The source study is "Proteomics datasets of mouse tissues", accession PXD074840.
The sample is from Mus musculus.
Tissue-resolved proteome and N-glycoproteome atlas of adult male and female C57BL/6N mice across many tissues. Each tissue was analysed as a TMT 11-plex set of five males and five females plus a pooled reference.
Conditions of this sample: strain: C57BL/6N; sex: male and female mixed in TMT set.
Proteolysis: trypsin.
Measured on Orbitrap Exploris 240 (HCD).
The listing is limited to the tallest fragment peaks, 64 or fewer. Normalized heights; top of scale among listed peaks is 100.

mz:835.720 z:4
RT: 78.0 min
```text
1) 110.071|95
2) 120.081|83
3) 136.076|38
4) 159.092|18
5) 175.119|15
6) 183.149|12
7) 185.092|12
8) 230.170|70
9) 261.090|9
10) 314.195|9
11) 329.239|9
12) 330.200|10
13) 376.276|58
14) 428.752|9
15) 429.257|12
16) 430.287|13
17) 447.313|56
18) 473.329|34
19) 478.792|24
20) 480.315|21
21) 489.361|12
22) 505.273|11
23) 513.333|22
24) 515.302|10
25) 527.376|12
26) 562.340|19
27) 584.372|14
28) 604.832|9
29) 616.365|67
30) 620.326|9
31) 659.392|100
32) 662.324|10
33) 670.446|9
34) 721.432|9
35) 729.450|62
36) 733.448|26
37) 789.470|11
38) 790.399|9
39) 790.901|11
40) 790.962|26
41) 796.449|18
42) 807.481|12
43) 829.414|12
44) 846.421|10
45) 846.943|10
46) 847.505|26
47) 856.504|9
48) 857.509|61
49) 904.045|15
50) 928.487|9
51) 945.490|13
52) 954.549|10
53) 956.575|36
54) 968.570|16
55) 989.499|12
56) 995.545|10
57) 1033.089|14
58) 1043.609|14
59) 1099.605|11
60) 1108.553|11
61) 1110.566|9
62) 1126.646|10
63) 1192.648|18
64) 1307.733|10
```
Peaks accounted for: 376.276 y1 +K[+229.1629] | 447.313 y2 +A | 562.340 y3 +D | 659.392 y4 +P | 330.200 y4(2+) | 796.449 y5 +H | 995.545 y7 +AQ | 733.448 y9(2+) +LK[+229.1629] | 790.962 y10(2+) +D | 847.505 y11(2+) +L | 904.045 y12(2+) +L | 968.570 y13(2+) +E | 1033.089 y14(2+) +E | 1192.648 y17(2+) +STM | 329.239 b1 +[+229.1629]-V | 430.287 b2 +T | 616.365 b3 +W | 729.450 b4 +I | 857.509 b5 +Q | 956.575 b6 +V | 1043.609 b7 +S | 1126.646 b8-H2O | 261.090 int. ME | 670.446 int. LK[+229.1629]AQ | 110.071 H immonium | 159.092 W immonium | 230.170 cleaved tag
Match: [+229.1629]-VTWIQVSTMEELLDLK[+229.1629]AQHPDAK[+229.1629] (almost certain)
Calculated mass: 3338.8517 Da
Share of listed intensity explained: 61%
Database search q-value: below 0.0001
Protein's organism: Mus musculus